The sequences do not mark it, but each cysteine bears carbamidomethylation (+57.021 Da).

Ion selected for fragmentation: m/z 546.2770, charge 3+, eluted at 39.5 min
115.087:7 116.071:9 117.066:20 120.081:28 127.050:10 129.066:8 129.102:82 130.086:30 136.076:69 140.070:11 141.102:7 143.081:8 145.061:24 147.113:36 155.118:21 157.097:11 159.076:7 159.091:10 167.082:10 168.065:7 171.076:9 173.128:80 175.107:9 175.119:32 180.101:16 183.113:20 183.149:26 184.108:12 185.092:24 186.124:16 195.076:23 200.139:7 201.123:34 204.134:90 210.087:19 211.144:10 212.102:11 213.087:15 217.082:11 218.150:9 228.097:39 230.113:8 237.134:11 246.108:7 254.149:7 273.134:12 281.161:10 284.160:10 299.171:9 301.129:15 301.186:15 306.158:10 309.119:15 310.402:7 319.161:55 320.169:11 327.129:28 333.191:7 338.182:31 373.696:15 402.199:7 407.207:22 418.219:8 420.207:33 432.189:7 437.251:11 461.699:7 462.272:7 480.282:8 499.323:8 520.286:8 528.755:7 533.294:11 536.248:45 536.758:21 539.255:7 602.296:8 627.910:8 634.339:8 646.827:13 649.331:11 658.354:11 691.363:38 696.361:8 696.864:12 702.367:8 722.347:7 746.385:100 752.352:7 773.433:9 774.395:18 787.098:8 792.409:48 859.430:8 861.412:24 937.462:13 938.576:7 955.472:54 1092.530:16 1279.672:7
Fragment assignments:
147.113  y1 +K
204.134  y2 +G
319.161  y3 +N[Deamidated]
420.207  y4 +T
533.294  y5 +L
634.339  y6 +T
691.363  y7 +G
792.409  y8 +T
955.472  y9 +Y
1092.530  y10 +H
646.827  y12++ +TV
696.361  y13++ +V
145.061  b2 +GS
246.108  b3 +T
129.102  y1-H2O
130.086  y1-NH3
186.124  y2-H2O
402.199  y4-H2O
774.395  y8-H2O
937.462  y9-H2O
127.050  b2-H2O
228.097  b3-H2O
117.066  a2
320.169  int(TVH-H2O)
338.182  int(TVH)
437.251  int(VTVH)
136.076  imm Y
696.864  y13++ iso1
Best candidate: GSTVTVHYTGTLTN[Deamidated]GK - very strong
PTMs: deamidation on N14
Calculated mass: 1635.8104 Da
Precursor mass error: -0.8 ppm
Explained intensity: 43%
Bonds covered: 13 of 15
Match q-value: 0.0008
Source protein: peptidylprolyl isomerase (LOC127365409, A0A8P4G2E0)
Protein positions: 20-35
Taxon: Dicentrarchus labrax
Neutral mass: 1635.809 Da

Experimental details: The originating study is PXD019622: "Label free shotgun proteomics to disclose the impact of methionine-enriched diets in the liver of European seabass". Sample source (organism): Dicentrarchus labrax. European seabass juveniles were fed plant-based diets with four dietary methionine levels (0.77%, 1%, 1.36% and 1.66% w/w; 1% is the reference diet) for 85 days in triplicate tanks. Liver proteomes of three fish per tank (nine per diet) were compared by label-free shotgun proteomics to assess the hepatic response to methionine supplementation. Sample conditions: material: liver; time: 85 days of feeding. The proteins underwent trypsin digestion. Note that the instrument was Q Exactive.